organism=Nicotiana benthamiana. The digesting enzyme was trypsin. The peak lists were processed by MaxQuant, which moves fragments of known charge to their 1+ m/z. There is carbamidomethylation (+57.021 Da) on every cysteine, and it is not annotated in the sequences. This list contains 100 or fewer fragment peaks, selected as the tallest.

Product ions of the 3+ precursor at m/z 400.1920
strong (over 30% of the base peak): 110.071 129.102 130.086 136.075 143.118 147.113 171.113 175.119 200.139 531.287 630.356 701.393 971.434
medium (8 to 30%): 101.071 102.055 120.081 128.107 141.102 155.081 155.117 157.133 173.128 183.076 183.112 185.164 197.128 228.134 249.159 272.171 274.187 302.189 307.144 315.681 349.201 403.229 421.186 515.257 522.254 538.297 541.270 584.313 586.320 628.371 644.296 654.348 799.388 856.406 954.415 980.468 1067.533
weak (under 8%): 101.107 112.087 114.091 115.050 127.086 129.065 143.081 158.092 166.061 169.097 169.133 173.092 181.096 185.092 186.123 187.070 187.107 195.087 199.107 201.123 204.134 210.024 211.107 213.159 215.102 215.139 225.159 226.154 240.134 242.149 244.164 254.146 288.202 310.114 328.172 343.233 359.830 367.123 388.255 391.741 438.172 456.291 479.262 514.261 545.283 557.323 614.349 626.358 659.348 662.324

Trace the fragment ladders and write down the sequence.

The 3+ precursor ion, m/z 400.1920, has neutral mass 1197.554 Da.

In the y series, reading runs from the C-terminus and begins at water plus a proton (19.018):
y1 147.113: +128.095 = K
y2 307.144: +160.031 = C(+57.02)
y3 421.186: +114.042 = N
y5 662.324: +241.138 = a gap that could be L/I + Q
y6 799.388: +137.064 = H
y7 856.406: +57.018 = G
y8 971.434: +115.028 = D
Spacing between the final y ion and MH+: 227.13 = a gap that could be A + R, or L/I + N, or Q + V

These singly charged ions give only part of the sequence: <gap 227.13>DGH<gap 241.138>NCK.

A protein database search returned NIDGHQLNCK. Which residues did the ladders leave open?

227.13 = NI (calculated 227.127)
241.138 = QL (calculated 241.143)
Total: 1197.556 Da calculated, 1197.554 Da from the precursor.

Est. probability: 99%
Ion assignments:
imm(Q): 101.071
imm(K): 101.107
imm(H): 110.071
y1-H2O: 129.102
y1-NH3: 130.086
y1: 147.113
a2: 200.139
b2-NH3: 211.107
b2: 228.134
y2: 307.144
internal DGH: 310.114
y3: 421.186
internal DGHQ: 438.172
y5: 662.324
y6: 799.388
y7: 856.406
y8-NH3: 954.415
y8: 971.434